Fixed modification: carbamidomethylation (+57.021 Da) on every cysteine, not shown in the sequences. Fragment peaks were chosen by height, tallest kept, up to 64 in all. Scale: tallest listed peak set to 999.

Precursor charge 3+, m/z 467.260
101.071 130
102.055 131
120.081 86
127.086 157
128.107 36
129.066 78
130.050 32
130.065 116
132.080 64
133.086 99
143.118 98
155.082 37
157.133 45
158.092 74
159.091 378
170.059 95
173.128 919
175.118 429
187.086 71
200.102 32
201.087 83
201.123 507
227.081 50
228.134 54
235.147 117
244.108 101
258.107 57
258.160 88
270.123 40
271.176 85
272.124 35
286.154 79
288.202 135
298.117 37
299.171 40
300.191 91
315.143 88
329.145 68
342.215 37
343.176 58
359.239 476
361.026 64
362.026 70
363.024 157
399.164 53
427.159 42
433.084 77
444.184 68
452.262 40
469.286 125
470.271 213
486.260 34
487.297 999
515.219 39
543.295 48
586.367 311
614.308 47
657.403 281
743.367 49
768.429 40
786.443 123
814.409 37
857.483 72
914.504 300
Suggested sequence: SLVWGAEAVQALR, probability 99%
Modified residues: none | Monoisotopic mass: 1398.7619 Da | Matched intensity: 79% | Bonds covered: 11 of 12 | Protein match: tRNA-splicing endonuclease subunit Sen34 (TSEN34, Q9BSV6) | Species: Homo sapiens | Observed mass: 1398.758 Da
Fragment matches: 101.071 = imm(Q), 102.055 = imm(E), 129.066 = GA internal, 158.092 = y1-NH3, 159.091 = imm(W), 173.128 = a2, 175.118 = y1, 200.102 = QA internal, 201.087 = AE internal, 201.123 = b2, 228.134 = VQ internal, 244.108 = WG internal, 258.107 = GAE internal, 258.160 = VW-CO internal, 271.176 = y2-NH3, 272.124 = AEA internal, 286.154 = VW internal, 288.202 = y2, 299.171 = AVQ internal, 300.191 = b3, 315.143 = WGA internal, 329.145 = GAEA internal, 342.215 = y3-NH3, 343.176 = VWG internal, 359.239 = y3, 444.184 = WGAE internal, 469.286 = y4-H2O, 470.271 = y4-NH3, 487.297 = y4, 543.295 = b5, 586.367 = y5, 657.403 = y6, 743.367 = b7, 768.429 = y7-H2O, 786.443 = y7, 814.409 = b8, 857.483 = y8, 914.504 = y9

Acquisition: Species sampled: Homo sapiens. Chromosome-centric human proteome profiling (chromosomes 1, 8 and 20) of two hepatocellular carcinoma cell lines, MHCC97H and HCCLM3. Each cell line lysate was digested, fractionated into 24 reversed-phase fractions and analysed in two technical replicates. Experimental condition: run type: fraction series; strain: HCCLM3; material: cells; health: hepatocellular carcinoma; method: Q Exactive, data-dependent LC-MS/MS. MS2 fragmentation method: HCD.